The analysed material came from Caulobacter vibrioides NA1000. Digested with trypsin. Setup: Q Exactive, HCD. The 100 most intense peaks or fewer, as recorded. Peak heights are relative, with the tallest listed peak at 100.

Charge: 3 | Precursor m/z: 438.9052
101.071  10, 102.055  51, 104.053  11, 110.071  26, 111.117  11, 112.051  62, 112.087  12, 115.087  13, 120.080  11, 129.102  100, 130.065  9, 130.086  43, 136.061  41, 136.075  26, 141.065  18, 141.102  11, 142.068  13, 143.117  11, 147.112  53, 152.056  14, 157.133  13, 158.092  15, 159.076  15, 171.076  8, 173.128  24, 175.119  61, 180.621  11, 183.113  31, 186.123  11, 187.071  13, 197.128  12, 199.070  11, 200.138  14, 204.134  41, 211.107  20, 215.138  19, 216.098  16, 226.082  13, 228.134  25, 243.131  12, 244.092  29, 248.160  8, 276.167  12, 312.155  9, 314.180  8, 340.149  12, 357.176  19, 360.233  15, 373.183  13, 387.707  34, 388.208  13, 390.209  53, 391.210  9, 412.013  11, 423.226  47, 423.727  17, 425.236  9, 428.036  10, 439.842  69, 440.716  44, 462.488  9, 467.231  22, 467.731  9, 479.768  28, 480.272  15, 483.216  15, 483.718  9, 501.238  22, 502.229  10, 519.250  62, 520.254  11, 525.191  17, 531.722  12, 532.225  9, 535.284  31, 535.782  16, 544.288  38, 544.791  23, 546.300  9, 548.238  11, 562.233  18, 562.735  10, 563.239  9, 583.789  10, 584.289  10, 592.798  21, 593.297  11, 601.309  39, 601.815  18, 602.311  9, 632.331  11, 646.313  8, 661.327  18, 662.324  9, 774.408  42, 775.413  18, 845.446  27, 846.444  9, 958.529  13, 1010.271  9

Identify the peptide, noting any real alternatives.
LNELAPREGSTK - 0.99

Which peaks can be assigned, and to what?
147.112 y1; 248.160 y2; 774.408 y7; 387.707 y7(2+); 845.446 y8; 423.226 y8(2+); 958.529 y9; 479.768 y9(2+); 544.288 y10(2+); 601.309 y11(2+); 228.134 b2; 357.176 b3; 129.102 y1-H2O; 130.086 y1-NH3; 535.284 y10-H2O(2+); 592.798 y11-NH3(2+); 211.107 b2-NH3; 340.149 b3-NH3; 200.138 a2; 102.055 E immonium; 112.087 R-NH3 immonium; 388.208 y7(2+)+i; 423.727 y8(2+)+i; 480.272 y9(2+)+i; 535.782 y10-H2O(2+)+i; 544.791 y10(2+)+i; 593.297 y11-NH3(2+)+i; 601.815 y11(2+)+i; 602.311 y11(2+)+2i; 775.413 y7+i; 846.444 y8+i

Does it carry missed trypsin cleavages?
1 altogether: after R7.